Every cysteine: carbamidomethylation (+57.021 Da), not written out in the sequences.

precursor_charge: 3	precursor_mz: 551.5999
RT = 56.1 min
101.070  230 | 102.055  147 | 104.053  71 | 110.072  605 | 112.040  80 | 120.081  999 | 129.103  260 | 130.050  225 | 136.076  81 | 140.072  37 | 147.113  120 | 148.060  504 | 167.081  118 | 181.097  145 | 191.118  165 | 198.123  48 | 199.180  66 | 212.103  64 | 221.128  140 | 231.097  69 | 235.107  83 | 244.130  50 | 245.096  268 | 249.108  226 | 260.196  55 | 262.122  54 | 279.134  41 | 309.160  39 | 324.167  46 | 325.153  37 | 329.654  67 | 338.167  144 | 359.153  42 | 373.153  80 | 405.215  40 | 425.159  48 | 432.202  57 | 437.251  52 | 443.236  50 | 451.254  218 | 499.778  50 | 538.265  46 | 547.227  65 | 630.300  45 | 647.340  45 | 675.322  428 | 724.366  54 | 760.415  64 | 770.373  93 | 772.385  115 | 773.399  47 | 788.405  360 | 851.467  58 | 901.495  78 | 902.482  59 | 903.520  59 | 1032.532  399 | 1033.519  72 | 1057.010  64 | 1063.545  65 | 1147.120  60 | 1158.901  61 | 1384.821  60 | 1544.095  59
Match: KDFFHIIMPM[+15.9949]QTE [98%]
Elemental formula: C75H113N17O21S2
Error: +2.4 ppm
Neutral mass: 1651.778 Da
Assignments: 101.070 immonium Q, 102.055 immonium E, 104.053 immonium M, 110.072 immonium H, 120.081 immonium F, 130.050 y1-H2O, 148.060 y1, 231.097 y2-H2O, 244.130 b2, 245.096 internal PM[+15.9949], 249.108 y2, 329.654 b5-NH3^2, 338.167 b5^2, 359.153 y3-H2O, 373.153 internal PM[+15.9949]Q, 432.202 internal FFH, 451.254 b7^2, 538.265 b4, 547.227 internal DFFH, 630.300 b10-NH3^2, 675.322 b5, 760.415 a6, 788.405 b6, 901.495 b7, 1032.532 b8

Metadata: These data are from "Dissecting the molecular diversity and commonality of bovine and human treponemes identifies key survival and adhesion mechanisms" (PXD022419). Sample conditions: organism: Treponema pedis; material: cell pellet. Digestion was done with trypsin. Spectra from Q Exactive.